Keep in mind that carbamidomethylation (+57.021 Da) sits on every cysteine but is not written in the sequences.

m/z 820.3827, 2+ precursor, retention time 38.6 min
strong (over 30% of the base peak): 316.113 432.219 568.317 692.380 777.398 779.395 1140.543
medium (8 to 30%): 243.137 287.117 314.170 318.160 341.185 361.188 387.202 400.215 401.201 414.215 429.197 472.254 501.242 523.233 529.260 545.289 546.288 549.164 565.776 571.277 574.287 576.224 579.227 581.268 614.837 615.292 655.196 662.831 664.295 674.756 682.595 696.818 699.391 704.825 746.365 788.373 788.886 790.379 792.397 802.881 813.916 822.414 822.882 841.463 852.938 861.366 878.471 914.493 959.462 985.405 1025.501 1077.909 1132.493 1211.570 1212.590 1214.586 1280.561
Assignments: 432.22 [y4] | 779.40 [y7] | 878.47 [y8] | 1025.50 [y9] | 1140.54 [y10] | 1211.57 [y11] | 662.83 [y12^2] | 316.11 [b3] | 429.20 [b4] | 861.37 [b8] | 401.20 [a4] | 314.17 [internal EIA]
Top candidate: GEEIADM(ox)VSFLAGER (confidence 99%)
Modified residues: oxidation on M7
Chemical formula: C69H110N18O26S
Monoisotopic mass: 1638.7559 Da
Precursor mass error: -3.1 ppm
Share of listed intensity explained: 31%
Cleavages seen: 7 of 14
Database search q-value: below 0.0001
Order taken from the database: G1-E3, S9-L11, A12-R15

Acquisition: Species of origin: Caulobacter vibrioides NA1000. Recorded for this sample: strain: NA1000; material: whole cells. Proteins were subjected to digestion with trypsin. The experiment used timsTOF Pro as its mass spectrometer.